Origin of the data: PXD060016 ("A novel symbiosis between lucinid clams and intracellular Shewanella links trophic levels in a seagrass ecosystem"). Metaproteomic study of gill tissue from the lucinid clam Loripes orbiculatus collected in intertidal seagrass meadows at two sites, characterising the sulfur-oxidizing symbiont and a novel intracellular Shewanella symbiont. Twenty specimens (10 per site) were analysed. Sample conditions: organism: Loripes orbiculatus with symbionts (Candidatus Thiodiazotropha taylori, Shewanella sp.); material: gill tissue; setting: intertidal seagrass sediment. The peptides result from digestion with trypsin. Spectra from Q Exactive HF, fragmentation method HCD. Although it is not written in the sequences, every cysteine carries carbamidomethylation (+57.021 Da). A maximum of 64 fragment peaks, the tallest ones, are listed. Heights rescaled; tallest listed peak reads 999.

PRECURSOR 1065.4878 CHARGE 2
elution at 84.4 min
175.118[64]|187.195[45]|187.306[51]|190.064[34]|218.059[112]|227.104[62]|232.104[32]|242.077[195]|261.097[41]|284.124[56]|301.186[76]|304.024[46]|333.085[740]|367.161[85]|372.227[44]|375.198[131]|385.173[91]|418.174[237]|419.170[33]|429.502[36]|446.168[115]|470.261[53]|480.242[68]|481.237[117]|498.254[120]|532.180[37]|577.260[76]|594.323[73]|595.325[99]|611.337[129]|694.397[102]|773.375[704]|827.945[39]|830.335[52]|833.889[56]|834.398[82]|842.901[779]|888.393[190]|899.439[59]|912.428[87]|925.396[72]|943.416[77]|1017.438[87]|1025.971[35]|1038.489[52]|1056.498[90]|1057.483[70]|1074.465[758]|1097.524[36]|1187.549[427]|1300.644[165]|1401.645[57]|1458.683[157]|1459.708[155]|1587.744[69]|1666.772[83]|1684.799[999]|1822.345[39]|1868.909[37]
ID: GCDIPEGTIIGEDPVSDAER
ID confidence: 0.99
Lower-ranked matches: none found
Chemical formula: C87H140N24O36S; Calculated monoisotopic mass: 2128.9583 Da; Precursor error: +1.3 ppm; Matched intensity: 76%; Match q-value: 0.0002; Protein: Glucose-1-phosphate adenylyltransferase (glgC, A0A9E4TAJ4); Position in protein: 233-252; Neutral mass: 2128.961 Da
What each peak is:
175.118  y1
190.064  a2
218.059  b2
227.104  internal-PE
284.124  internal-PEG
333.085  b3
375.198  y3
385.173  internal-PEGT
418.174  a4
446.168  b4
498.254  internal-PEGTI
577.260  y5
611.337  internal-PEGTII
773.375  y7
830.335  b8
833.889  y16-H2O++
834.398  y16-H2O++ 13C
842.901  y16++
899.439  y17++
925.396  b9-H2O
943.416  b9
1017.438  y9
1038.489  b10-H2O
1056.498  b10
1074.465  y10
1187.549  y11
1300.644  y12
1587.744  y15
1666.772  y16-H2O
1684.799  y16